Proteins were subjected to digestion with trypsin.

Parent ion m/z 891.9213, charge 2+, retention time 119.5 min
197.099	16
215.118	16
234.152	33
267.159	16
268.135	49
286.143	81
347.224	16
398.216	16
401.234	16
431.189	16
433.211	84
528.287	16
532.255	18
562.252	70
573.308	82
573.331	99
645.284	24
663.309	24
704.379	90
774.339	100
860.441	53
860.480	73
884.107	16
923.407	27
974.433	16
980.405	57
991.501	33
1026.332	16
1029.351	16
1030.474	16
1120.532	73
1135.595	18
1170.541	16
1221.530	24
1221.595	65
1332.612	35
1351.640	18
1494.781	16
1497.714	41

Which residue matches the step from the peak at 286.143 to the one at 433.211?
Observed difference: 147.068. Matching residue: phenylalanine (F). Residue mass: 147.068.

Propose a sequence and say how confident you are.
- (ac)-ATAFETEMGVMPELSK - 99%

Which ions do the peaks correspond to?
- y3+ +LSK, 347.22
- y5+ +PE, 573.33
- y6+ +M, 704.38
- y8+ +GV, 860.44
- y9+ +M, 991.50
- y10+ +E, 1120.53
- y11+ +T, 1221.60
- y13+ +FE, 1497.71
- b3+ +(ac)-ATA, 286.14
- b4+ +F, 433.21
- b5+ +E, 562.25
- b6+ +T, 663.31
- b9+ +EMG, 980.41
- y12-H2O+, 1332.61
- b3-H2O+, 268.14
- b6-H2O+, 645.28
- b7-H2O+, 774.34

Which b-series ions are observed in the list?
b3, b4, b5, b6 and b9.

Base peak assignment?
That's b7-H2O+ at m/z 774.339, in other words the first 7 residues (ATAFETE), charge 1+ after loss of water.

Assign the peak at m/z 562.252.
The peak at m/z 562.252 comes from b5+, that is, the first 5 residues (ATAFE), charge 1+.

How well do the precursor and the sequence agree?
m/z calculated: 891.9181. Resulting error: +3.6 ppm.